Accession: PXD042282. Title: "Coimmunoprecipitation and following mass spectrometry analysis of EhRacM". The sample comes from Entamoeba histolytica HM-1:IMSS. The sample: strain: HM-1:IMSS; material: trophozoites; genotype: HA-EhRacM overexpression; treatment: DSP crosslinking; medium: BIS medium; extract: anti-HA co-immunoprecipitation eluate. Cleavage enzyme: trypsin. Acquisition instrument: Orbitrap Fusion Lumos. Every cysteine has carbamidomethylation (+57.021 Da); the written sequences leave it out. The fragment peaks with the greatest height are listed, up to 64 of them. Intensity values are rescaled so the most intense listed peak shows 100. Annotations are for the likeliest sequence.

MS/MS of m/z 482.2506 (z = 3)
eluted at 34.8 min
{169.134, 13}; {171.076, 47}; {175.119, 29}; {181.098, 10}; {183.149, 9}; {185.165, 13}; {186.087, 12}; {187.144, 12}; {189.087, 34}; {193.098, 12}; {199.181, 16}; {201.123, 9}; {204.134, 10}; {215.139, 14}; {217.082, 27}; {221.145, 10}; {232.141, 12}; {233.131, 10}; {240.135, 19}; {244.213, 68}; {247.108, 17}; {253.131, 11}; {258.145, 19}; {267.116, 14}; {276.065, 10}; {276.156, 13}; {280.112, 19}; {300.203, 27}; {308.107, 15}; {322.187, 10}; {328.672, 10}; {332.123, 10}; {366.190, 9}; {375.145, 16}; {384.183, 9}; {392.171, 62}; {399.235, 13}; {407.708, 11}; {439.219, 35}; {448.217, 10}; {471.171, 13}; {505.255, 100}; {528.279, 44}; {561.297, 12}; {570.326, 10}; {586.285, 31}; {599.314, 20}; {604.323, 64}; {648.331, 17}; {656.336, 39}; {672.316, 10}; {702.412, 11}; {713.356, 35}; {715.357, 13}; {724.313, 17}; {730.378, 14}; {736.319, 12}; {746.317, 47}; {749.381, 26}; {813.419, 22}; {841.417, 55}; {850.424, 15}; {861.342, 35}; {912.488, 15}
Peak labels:
y1 +R 175.119
y2 +G 232.141
y3 +C 392.171
y4 +I 505.255
y4²⁺ 253.131
y5 +V 604.323
b3 +RIE 399.235
b4 +E 528.279
b5 +A 599.314
b6 +G 656.336
b6²⁺ 328.672
b7 +G 713.356
b8 +Q 841.417
y3-NH3 375.145
y6-NH3 715.357
a8 813.419
int AGG 186.087
Top hit: RIEEAGGQVICGR
Estimated confidence: 99%
Close rivals: none
Modified residues: only the fixed ones; Molecular formula: C58H101N21O20S; Monoisotopic mass: 1443.7252 Da; Intensity explained: 40%; Protein match: Protein phosphatase family protein (EHI_179330, C4M9X3); Residues: 162-174; Taxon: Entamoeba histolytica
Probable second peptide in the scan: TDCFYEK [z=2] - b2 217.082, y2 276.156, y3 439.219, y4 586.285, y5 746.317, y6 861.342